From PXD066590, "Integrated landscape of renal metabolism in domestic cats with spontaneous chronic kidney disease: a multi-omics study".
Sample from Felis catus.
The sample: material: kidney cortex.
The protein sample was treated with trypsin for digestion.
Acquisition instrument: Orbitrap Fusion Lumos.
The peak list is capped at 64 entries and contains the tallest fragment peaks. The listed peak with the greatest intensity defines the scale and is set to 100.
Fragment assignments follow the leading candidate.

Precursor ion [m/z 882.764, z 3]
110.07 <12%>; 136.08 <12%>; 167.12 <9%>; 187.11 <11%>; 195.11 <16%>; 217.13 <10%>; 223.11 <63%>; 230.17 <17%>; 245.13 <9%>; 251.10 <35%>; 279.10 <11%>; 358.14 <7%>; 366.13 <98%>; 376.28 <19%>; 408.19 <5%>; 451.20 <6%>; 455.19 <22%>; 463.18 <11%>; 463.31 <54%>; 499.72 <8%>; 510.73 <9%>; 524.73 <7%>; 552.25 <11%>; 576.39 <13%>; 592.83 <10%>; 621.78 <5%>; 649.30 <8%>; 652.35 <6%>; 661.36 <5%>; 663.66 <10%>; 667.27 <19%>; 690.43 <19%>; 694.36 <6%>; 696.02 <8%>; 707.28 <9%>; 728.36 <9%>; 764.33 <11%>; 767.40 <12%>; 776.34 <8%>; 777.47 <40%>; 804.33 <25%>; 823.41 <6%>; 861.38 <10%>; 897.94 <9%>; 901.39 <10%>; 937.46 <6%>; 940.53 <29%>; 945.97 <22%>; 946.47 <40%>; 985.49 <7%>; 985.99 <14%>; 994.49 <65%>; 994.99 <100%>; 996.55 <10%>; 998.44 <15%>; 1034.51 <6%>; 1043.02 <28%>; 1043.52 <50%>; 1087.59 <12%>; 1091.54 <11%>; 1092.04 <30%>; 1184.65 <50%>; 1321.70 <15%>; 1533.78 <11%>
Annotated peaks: 110.07: imm. H, 136.08: imm. Y, 167.12: internal-PP-28, 195.11: internal-PP, 217.13: internal-PF-28, 223.11: a2, 230.17: cleaved tag, 245.13: internal-PF, 251.10: b2, 279.10: internal-YD, 358.14: internal-PME, 366.13: b3, 376.28: y1, 408.19: internal-PFY, 455.19: internal-PPME, 463.31: y2, 552.25: internal-PPPME, 576.39: y3, 592.83: y8^2, 649.30: internal-PPPPME, 652.35: y9-18^2, 661.36: y9^2, 667.27: internal-PPMEPD, 690.43: y4, 707.28: internal-PMEPDH, 767.40: y11^2, 777.47: y5, 937.46: y14-17^2, 940.53: y6, 945.97: y14^2, 946.47: y14^2+i, 985.49: y15-18^2, 985.99: y15-18^2+i, 994.49: y15^2, 994.99: y15^2+i, 1034.51: y16-17^2, 1043.02: y16^2, 1043.52: y16^2+i, 1087.59: y7, 1091.54: y17^2, 1184.65: y8, 1321.70: y9, 1533.78: y11
Candidate peptides:
1. SYDVPPPPMEPDHPFYSNISK(tmt): very high, 99%
Modifications: a TMT 6/10/11-plex tag on K21 | Share of listed intensity explained: 82% | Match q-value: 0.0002 | Protein: Phosphoglycerate mutase (PGAM1, A0ABI7Y6N8) | Taxon: Felis catus | Precursor neutral mass: 2645.270 Da